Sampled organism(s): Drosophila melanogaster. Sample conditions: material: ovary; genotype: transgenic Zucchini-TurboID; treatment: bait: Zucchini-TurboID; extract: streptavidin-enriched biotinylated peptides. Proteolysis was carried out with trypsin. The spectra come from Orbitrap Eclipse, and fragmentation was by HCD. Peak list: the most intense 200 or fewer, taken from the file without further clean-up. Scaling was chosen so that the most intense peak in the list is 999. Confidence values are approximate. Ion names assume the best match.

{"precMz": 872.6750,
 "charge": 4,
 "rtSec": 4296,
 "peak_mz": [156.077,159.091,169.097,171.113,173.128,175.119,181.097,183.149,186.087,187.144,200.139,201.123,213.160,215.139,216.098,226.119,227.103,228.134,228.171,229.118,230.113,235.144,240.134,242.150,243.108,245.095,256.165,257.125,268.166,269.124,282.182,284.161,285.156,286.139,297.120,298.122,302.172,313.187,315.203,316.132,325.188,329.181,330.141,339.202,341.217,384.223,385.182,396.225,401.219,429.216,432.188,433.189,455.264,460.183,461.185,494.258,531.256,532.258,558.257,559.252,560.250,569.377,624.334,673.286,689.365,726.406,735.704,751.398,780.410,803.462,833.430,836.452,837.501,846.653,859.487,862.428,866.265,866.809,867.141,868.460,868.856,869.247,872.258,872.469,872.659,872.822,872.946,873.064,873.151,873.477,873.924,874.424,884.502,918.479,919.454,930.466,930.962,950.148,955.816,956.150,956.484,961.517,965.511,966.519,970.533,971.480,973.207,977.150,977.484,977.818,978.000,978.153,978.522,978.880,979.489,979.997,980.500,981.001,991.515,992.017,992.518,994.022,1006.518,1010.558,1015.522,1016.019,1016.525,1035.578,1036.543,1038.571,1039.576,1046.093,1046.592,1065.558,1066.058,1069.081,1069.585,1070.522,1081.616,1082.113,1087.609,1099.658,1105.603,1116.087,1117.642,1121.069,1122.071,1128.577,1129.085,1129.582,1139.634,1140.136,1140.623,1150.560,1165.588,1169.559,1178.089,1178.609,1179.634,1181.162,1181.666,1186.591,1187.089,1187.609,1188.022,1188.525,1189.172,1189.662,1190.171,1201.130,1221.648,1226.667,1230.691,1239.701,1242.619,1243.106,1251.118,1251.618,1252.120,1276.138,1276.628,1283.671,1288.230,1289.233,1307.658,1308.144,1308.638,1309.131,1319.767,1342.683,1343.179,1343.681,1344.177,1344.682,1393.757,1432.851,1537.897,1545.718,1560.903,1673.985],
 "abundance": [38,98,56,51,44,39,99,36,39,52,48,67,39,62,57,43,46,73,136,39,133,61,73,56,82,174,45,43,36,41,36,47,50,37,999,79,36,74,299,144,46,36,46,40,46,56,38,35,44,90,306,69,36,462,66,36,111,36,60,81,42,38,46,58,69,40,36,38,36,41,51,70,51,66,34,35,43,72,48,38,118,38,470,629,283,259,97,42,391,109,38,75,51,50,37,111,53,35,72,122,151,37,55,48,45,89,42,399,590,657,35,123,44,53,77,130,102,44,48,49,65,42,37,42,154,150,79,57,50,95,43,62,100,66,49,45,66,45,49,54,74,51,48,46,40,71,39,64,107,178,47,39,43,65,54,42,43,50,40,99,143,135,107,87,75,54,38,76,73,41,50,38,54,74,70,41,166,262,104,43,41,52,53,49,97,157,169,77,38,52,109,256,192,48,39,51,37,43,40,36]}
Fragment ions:
200.14,y2-H2O
201.12,y2-NH3
269.12,a3
297.12,b3
298.12,b3 iso1
315.20,y3
316.13,internal PM[Oxidation]A
429.22,internal PM[Oxidation]AI
432.19,a4
433.19,a4 iso1
460.18,b4
461.19,b4 iso1
531.26,a5
532.26,a5 iso1
558.26,internal PM[Oxidation]AIE
559.25,b5
673.29,internal PM[Oxidation]AIED
689.37,y6
930.47,y16^2
930.96,y16^2 iso1
971.48,y17-NH3^2
977.15,y26^3
977.48,y26^3 iso1
977.82,y26^3 iso2
978.15,y26^3 iso3
980.00,y17^2
980.50,y17^2 iso1
981.00,y17^2 iso2
1006.52,y18-H2O^2
1015.52,y18^2
1016.02,y18^2 iso1
1016.53,y18^2 iso2
1129.09,y20^2
1129.58,y20^2 iso1
1178.09,y21-NH3^2
1186.59,y21^2
1187.09,y21^2 iso1
1251.12,y22^2
1251.62,y22^2 iso1
1252.12,y22^2 iso2
1307.66,y23^2
1343.18,y24^2
1343.68,y24^2 iso1
1344.18,y24^2 iso2
1344.68,y24^2 iso3
Assignment: [Gln->pyro-Glu]-QGQYVPM[Oxidation]AIEDQVAVIYC[Carbamidomethyl]GVRGHLDKMDPAK (prob. 0.90)
Modified residues: cyclisation to pyroglutamate on the N-terminus, oxidation on M7 and carbamidomethylation on C18
Molecular formula: C152H239N41O47S3
Precursor error: -0.7 ppm
Explained intensity: 42%
Backbone bonds with an ion: 13 of 30
Protein: ATP synthase subunit alpha, mitochondrial (blw, P35381)
Residues: 472-502
Species: Drosophila melanogaster
Observed mass: 3486.671 Da
Order taken from the database: Q1-Q3, P6-M7, Q12-V13, I16-D25, K26-D28, P29-K31